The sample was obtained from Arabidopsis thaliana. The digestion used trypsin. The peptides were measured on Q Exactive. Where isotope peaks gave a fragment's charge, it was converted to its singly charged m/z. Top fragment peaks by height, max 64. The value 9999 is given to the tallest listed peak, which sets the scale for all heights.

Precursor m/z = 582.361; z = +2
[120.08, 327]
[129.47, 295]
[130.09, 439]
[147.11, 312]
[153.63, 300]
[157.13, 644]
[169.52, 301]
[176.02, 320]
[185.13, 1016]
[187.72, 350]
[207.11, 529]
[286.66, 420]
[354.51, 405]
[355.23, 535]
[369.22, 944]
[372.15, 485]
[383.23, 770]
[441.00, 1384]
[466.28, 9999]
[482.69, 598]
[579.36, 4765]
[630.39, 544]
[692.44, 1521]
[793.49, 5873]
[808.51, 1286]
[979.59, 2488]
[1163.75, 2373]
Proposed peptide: AISVTIIPPPR
Estimated confidence: 99%
Alternatives: none
Molecular formula: C54H94N14O14
Matched intensity: 69%
Precursor neutral mass: 1162.707 Da
Order not shown by the fragments: A1-I2, S3-V4, P9-R11
Labelled peaks: 466.28 y4, 793.49 y7, 579.36 y5, 979.59 y9, 692.44 y6, 185.13 b2, 369.22 y3, 157.13 a2